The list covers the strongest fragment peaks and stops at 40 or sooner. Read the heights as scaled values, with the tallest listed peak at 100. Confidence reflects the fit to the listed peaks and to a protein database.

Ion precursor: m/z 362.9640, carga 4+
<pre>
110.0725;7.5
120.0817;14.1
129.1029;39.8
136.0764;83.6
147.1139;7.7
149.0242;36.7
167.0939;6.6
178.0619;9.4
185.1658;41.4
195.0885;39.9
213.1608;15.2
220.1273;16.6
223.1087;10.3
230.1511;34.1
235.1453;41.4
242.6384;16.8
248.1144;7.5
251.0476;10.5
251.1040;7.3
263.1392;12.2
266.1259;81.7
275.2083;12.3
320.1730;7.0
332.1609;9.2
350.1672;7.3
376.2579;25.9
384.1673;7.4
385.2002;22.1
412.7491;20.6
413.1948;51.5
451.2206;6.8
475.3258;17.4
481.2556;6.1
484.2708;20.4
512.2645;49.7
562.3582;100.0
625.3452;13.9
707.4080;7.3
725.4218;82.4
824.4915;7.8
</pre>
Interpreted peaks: 147.1139 = y1 +K; 275.2083 = y2 +K; 376.2579 = y3 +T; 475.3258 = y4 +V; 562.3582 = y5 +S; 725.4218 = y6 +Y; 824.4915 = y7 +V; 412.7491 = y7++; 195.0885 = b2 +GH; 266.1259 = b3 +A; 413.1948 = b4 +F; 512.2645 = b5 +V; 625.3452 = b6 +L; 129.1029 = y1-H2O; 707.4080 = y6-H2O; 248.1144 = b3-H2O; 167.0939 = a2; 385.2002 = a4; 484.2708 = a5; 185.1658 = internal VL-CO; 213.1608 = internal VL; 223.1087 = internal YS-CO; 230.1511 = internal TK; 235.1453 = internal VY-CO; 251.1040 = internal YS; 263.1392 = internal VY; 451.2206 = internal YSVT; 110.0725 = imm H; 120.0817 = imm F; 136.0764 = imm Y
Match: GHAFVLVYSVTKK
How sure: 99%
Elemental formula: C69H109N17O17; Protein match: GTP-binding protein Di-Ras3 (DIRAS3, O95661); Position in protein: 109-121; Taxon: Homo sapiens; Order not fixed by the main ion series: G1-H2

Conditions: Sample source (organism): Homo sapiens. Proteolysis was carried out with trypsin. The technique used to fragment the peptides was HCD.